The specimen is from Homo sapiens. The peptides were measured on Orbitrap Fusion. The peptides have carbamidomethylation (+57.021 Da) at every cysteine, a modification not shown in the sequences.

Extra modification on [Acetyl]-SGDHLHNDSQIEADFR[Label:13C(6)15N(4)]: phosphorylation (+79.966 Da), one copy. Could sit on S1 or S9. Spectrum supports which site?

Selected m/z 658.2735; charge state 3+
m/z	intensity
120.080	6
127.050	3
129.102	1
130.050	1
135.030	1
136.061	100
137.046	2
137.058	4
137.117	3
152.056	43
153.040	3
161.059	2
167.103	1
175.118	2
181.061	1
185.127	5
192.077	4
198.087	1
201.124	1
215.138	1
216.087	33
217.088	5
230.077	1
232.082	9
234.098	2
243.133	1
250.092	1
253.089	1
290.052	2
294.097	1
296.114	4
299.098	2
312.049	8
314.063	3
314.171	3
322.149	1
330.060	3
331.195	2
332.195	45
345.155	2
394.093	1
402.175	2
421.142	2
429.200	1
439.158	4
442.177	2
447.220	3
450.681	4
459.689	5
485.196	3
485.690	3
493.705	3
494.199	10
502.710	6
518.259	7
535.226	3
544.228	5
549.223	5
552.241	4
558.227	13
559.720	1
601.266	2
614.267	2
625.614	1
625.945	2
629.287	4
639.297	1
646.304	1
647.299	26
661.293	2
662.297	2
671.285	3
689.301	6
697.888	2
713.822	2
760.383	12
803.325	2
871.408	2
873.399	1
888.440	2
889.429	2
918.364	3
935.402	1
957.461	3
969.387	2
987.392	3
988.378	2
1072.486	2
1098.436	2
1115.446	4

What is seen for b8^2+ at 459.689, b5 at 552.241 and b6 at 689.301 fits S9 and does not fit S1. site: S9 | peptide: [Acetyl]-SGDHLHNDS[Phospho]QIEADFR[Label:13C(6)15N(4)].

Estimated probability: 99%
Interpreted peaks:
immonium F: 120.080
b1: 130.050
y1: 185.127
internal IEA: 314.171
y2: 332.195
b6^2+: 345.155
b7^2+: 402.175
b4-H2O: 421.142
internal IEAD: 429.200
b4: 439.158
y3: 447.220
b8-H2O^2+: 450.681
b8^2+: 459.689
b9-H3PO4^2+: 494.199
y4: 518.259
b5: 552.241
b10-H3PO4^2+: 558.227
precursor-H3PO4^3+: 625.614
precursor-H3PO4^3+ isotope: 625.945
y5-H2O: 629.287
y5: 647.299
y11-H3PO4^2+: 662.297
b6-H2O: 671.285
b6: 689.301
y6: 760.383
y7-NH3: 871.408
y15-H3PO4^2+: 873.399
y7: 888.440
y7 isotope: 889.429
b8: 918.364
y8-H3PO4: 957.461
b9-H3PO4: 987.392
y9-H3PO4: 1072.486
b10-H3PO4: 1115.446